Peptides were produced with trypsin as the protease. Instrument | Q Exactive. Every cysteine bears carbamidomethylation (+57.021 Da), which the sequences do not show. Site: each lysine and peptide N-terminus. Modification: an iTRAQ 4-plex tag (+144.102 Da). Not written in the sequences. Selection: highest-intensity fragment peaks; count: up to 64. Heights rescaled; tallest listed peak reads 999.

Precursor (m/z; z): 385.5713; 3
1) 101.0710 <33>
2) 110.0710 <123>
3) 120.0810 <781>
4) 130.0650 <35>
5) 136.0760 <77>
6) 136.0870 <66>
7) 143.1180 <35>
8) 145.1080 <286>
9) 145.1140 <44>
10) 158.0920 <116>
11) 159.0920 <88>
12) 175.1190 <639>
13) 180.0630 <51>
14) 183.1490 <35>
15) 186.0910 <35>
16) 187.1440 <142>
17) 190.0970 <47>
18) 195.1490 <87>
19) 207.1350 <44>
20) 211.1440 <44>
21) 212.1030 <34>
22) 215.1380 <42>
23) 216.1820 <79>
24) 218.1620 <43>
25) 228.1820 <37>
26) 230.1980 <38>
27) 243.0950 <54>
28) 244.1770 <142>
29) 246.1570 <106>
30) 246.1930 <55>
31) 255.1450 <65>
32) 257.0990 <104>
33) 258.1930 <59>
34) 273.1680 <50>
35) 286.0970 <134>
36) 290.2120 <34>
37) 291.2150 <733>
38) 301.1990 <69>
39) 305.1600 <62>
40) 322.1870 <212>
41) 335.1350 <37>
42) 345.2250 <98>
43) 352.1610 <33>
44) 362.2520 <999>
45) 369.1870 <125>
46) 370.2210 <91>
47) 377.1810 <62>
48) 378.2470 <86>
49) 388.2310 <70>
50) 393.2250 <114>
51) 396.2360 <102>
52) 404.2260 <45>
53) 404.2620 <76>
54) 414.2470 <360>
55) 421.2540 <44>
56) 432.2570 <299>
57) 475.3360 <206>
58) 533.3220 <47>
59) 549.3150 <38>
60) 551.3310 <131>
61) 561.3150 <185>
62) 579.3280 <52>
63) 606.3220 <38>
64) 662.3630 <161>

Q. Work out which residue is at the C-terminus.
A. K, that is, lysine.

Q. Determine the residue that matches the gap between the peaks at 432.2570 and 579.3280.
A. A residue mass of 147.0684, that of phenylalanine (F), matches the observed gap of 147.0710.

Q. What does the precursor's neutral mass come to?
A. 1153.692 Da, the result of (m/z minus 1.00728) times 3.

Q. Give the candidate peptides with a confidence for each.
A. VTSFTLAK
Chance of being right: 99%

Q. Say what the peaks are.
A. 120.0810 imm F | 145.1080 whole tag | 187.1440 internal TL-CO | 215.1380 internal TL | 216.1820 a1 | 244.1770 b1 | 291.2150 y1 | 345.2250 b2 | 362.2520 y2 | 404.2620 a3 | 414.2470 b3-H2O | 432.2570 b3 | 475.3360 y3 | 551.3310 a4 | 561.3150 b4-H2O | 579.3280 b4 | 662.3630 b5-H2O

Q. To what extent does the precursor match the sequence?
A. Referenced to the computed m/z of 385.5723, the error is -2.6 ppm.

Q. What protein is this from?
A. Putative phospholipase B-like 2 (Plbd2, Q3TCN2), residues 540 to 547.

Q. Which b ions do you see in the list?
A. b1, b2, b3 and b4.

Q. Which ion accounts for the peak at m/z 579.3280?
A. m/z 579.3280 corresponds to b4, i.e. the first 4 residues (VTSF), charge 1+.